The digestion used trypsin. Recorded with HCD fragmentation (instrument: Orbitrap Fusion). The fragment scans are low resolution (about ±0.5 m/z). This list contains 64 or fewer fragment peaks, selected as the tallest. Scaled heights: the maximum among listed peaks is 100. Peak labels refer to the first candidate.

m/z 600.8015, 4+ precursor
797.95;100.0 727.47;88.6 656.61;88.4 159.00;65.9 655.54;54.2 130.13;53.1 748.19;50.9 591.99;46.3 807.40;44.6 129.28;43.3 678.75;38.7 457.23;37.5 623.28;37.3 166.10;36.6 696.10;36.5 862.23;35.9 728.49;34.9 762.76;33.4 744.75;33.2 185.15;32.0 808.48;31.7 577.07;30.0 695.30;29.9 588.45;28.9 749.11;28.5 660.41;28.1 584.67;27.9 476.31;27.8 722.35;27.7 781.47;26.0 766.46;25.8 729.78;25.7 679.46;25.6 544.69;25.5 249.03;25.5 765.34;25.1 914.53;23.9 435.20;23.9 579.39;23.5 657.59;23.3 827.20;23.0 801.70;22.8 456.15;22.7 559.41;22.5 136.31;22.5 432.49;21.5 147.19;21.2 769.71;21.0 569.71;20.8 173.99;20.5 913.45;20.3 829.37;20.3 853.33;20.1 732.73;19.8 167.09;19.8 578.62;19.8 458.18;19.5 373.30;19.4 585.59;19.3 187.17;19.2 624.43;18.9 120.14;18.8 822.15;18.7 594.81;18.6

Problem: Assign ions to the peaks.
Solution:
147.19 → y1 +K
457.23 → y3 +YF
656.61 → y5 +AQ
727.47 → y6 +A
913.45 → y7 +W
655.54 → y10++ +HQM
748.19 → y12++ +GQ
862.23 → y14++ +EV
476.31 → b4
807.40 → b7 +TTE
678.75 → b12++
744.75 → b13++ +M
559.41 → b5-H2O
660.41 → b6-H2O
120.14 → immonium F
159.00 → immonium W
657.59 → y5 isotope
728.49 → y6 isotope

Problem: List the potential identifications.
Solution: {"KTFVTTEVGQHQMWAAQYFK": 0.99}

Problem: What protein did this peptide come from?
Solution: Acetolactate synthase (ilvI, A0A2N9AI85), residues 395 to 414 (shared; other genes: 2).

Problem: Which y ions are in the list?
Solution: y1, y3, y5, y6, y7, y10, y12 and y14.

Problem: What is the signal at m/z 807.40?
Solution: m/z 807.40 corresponds to b7, i.e. the first 7 residues (KTFVTTE), charge 1+.